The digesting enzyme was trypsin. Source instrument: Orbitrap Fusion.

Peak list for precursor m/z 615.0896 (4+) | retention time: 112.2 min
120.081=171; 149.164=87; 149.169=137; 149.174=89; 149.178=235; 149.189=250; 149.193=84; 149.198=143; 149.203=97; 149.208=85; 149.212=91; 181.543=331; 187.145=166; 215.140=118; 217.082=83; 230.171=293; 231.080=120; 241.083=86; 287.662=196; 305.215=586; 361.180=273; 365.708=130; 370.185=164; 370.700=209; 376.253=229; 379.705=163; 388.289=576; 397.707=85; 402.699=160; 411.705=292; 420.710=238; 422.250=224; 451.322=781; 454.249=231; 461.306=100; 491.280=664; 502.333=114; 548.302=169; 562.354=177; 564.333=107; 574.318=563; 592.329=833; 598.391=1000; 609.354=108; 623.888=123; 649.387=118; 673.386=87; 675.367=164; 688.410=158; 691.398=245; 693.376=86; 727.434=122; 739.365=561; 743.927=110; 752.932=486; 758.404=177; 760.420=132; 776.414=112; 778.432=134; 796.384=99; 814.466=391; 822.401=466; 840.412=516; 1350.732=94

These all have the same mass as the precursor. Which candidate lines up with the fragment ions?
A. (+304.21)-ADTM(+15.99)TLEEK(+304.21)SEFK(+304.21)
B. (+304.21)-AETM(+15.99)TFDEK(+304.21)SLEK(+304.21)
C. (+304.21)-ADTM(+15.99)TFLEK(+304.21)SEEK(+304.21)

Selected: A, (+304.21)-ADTM(+15.99)TLEEK(+304.21)SEFK(+304.21). For the b and y ions, the match counts are 12 for A, 2 for B and 6 for C.

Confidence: 0.99
Assignments:
598.39	y2
592.33	b3
451.32	y1
491.28	b2
305.22	whole tag
574.32	b3-H2O
739.37	b4
840.41	b5
752.93	y7^2
822.40	b5-H2O
814.47	y4
691.40	int. EEK(+304.21)
376.25	b1
562.35	int. EK(+304.21)
120.08	imm. F
187.15	int. TL-CO
675.37	b4-CH4SO
688.41	y6^2
778.43	int. EEK(+304.21)S
623.89	y5^2
727.43	y3
215.14	int. TL
649.39	int. EK(+304.21)S
776.41	b5-CH4SO
743.93	y7-H2O^2
564.33	a3
673.39	int. EEK(+304.21)-H2O
217.08	int. DT